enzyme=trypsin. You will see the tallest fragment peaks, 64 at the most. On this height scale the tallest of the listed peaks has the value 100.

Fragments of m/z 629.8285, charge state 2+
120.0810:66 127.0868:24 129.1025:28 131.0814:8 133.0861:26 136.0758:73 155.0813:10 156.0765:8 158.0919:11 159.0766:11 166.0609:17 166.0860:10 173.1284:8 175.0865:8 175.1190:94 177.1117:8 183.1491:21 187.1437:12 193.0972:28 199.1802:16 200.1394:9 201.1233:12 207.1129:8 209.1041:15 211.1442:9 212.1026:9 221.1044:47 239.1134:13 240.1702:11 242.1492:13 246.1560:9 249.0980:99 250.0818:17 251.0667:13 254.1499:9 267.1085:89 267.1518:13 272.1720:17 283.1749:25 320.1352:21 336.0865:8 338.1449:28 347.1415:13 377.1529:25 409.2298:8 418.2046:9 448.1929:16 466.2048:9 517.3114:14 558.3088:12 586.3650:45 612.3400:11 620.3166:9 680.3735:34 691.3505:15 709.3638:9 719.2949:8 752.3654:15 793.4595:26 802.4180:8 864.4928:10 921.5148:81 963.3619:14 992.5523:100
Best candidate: EHAGAIYSAIAR
Chance of being right: 0.99
PTMs: none | Mass error: -3.3 ppm | Explained intensity: 54% | Bonds covered: 8 of 11 | Protein match: NADPH dependent diflavin oxidoreductase 1 (PTSG_07406, F2UIL7) | Species: Salpingoeca rosetta | Precursor neutral mass: 1257.642 Da | Order not shown by the fragments: E1-H2, S8-I10
Peak identities: 992.5523 y10; 249.0980 b2-H2O; 175.1190 y1; 267.1085 b2; 921.5148 y9; 136.0758 imm. Y; 680.3735 y6; 338.1449 b3; 793.4595 y7; 377.1529 b4-H2O; 320.1352 b3-H2O; 448.1929 b5-H2O; 209.1041 int(HA); 517.3114 y5; 242.1492 int(GAI); 239.1134 a2; 159.0766 int(SA); 158.0919 y1-NH3; 864.4928 y8; 466.2048 b5; 246.1560 y2; 131.0814 int(SA-CO)